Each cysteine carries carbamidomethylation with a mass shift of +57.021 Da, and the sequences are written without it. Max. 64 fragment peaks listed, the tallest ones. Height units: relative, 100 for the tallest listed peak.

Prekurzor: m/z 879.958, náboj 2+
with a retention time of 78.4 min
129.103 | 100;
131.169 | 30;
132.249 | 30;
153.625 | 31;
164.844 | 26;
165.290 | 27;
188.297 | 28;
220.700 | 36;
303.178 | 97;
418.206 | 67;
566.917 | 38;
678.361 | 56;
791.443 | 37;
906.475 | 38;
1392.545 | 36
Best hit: SKPANNLQDIFLN(+0.98)GAR, fairly confident, 90%
PTMs: deamidation on N13; Elemental formula: C76H123N23O25; Calculated mass: 1757.9060 Da; Backbone bonds with an ion: 5 of 15; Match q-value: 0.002; Order not fixed by the main ion series: S1-Q8, F11-L12, G14-R16
Fragment ions: 303.178: y3, 418.206: y4, 678.361: y6, 791.443: y7, 906.475: y8

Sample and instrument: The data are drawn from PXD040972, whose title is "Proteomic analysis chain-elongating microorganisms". Sample conditions: organism: Clostridium kluyveri-dominated enrichment culture; material: cell pellet; medium: mineral medium. The protease used was trypsin. Note that the data were acquired on Q Exactive with HCD fragmentation.